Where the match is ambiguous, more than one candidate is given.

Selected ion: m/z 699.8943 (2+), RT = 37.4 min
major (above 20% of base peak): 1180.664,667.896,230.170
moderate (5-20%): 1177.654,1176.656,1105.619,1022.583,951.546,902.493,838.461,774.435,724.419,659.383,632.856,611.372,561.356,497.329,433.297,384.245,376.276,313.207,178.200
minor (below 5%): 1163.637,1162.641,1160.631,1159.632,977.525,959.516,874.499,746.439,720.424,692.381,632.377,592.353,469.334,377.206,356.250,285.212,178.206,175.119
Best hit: (+229.16)-M(+15.99)ALNYQGK(+229.16) (99%)
Theoretical neutral mass: 1397.7743 Da
Cleavages seen: 7 of 7
Protein match: Phospholipid-transporting ATPase 11C (Atp11c, Q9QZW0)
Protein positions: 270-277
Precursor neutral mass: 1397.774 Da
Stretches of unproven order: none
Interpreted peaks: 667.896 [parent-CH4SO++] | 230.170 [intact tag] | 433.297 [y2] | 611.372 [b4-CH4SO] | 838.461 [y5] | 1022.583 [y7] | 376.276 [y1] | 561.356 [y3] | 951.546 [y6] | 724.419 [y4] | 384.245 [b2-CH4SO] | 902.493 [b6-CH4SO] | 774.435 [b5-CH4SO] | 497.329 [b3-CH4SO] | 377.206 [b1] | 959.516 [b7-CH4SO]

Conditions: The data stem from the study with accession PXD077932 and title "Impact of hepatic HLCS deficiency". Sample species: Mus musculus. Recorded for this sample: run type: fraction series; material: liver; genotype: Hlcs floxed; time: 24 h fasted; tmt mix: eGFP-injected control and iCre-injected Hlcs liver knockout; fraction: 6. Digested with trypsin. Fragmentation by HCD; spectra measured on Orbitrap Fusion Lumos.